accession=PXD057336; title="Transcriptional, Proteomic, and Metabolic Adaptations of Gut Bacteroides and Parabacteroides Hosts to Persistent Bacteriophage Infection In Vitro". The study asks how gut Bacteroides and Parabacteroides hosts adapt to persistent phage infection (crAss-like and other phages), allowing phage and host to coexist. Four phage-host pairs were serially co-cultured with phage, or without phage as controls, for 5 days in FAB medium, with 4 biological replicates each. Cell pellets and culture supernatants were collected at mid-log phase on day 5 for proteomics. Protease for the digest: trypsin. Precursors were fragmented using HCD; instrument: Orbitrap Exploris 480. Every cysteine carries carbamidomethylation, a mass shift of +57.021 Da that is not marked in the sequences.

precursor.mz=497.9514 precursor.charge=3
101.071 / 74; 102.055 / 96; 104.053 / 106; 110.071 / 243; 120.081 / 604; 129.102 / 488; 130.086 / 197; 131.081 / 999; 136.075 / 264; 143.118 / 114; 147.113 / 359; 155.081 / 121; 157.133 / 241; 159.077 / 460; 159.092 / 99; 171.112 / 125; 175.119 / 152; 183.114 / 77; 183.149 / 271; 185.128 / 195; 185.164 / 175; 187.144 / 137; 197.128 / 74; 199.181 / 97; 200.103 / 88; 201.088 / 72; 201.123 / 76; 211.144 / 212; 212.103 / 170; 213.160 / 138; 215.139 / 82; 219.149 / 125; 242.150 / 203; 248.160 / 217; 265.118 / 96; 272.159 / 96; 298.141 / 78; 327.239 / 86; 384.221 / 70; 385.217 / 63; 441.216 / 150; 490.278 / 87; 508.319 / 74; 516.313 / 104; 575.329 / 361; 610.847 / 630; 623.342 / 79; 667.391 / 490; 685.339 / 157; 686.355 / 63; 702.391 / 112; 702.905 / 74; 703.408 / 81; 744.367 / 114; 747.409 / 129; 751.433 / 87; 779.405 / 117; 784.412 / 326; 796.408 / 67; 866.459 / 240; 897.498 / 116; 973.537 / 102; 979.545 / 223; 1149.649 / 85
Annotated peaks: 131.08 a2; 610.85 y11^2+; 120.08 imm F; 667.39 y12^2+; 129.10 y1-18; 159.08 b2; 575.33 y10^2+; 147.11 y1; 157.13 int. AL-28; 866.46 y7; 979.55 y8; 248.16 y2; 242.15 int. LAG; 130.09 y1-17; 185.13 int. AL; 187.14 int. IT-28; 171.11 int. GL; 143.12 int. GL-28; 272.16 b3; 751.43 y6; 490.28 y8^2+; 1149.65 y10; 215.14 int. IT; 703.41 y13^2+ isotope; 623.34 y5; 197.13 int. IT-18; 702.91 y13^2+
First choice: SALAGLLDKDFITK, 99%
Monoisotopic mass: 1490.8344 Da
Mass error: -1.4 ppm
Explained intensity: 60%
Bonds covered: 10 of 13
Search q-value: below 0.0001